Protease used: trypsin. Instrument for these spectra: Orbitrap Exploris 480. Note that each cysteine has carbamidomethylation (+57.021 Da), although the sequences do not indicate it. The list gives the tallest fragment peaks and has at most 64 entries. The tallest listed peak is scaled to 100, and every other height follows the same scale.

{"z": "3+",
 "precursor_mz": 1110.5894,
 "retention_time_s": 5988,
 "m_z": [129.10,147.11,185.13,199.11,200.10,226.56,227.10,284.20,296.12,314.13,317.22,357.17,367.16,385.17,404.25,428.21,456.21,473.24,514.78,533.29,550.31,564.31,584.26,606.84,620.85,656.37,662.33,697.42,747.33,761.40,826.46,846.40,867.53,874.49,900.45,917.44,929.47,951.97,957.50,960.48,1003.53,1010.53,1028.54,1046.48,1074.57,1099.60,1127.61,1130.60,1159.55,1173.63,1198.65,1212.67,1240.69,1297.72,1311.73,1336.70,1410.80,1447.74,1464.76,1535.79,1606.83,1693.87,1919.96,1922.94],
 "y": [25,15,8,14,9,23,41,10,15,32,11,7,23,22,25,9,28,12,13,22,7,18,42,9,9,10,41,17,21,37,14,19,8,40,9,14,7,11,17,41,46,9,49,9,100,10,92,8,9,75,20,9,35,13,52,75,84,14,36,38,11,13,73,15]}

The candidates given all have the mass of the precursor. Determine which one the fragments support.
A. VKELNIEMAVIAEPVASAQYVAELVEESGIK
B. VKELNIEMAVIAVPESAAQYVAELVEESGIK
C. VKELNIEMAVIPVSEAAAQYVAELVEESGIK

B
Matches (b and y ions) = 25 for A, 29 for B and 23 for C.

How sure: high
Annotation: 129.10 y1-H2O, 147.11 y1, 185.13 int IA, 199.11 int PE-CO, 200.10 int AQ, 227.10 int PE, 284.20 int AVI, 296.12 int PES-H2O, 314.13 int PES, 317.22 y3, 385.17 int PESA, 404.25 y4, 456.21 int PESAA, 514.78 b9++, 533.29 y5, 564.31 b10++, 620.85 b11++, 656.37 b12++, 662.33 y6, 697.42 b6, 761.40 y7, 826.46 b7, 874.49 y8, 951.97 y18-NH3++, 957.50 b8, 960.48 y18++, 1003.53 y9, 1010.53 b9-H2O, 1028.54 b9, 1074.57 y10, 1127.61 b10, 1173.63 y11, 1240.69 b11, 1311.73 b12, 1336.70 y12, 1410.80 b13, 1447.74 y13-NH3, 1464.76 y13, 1535.79 y14, 1606.83 y15, 1693.87 y16, 1919.96 y18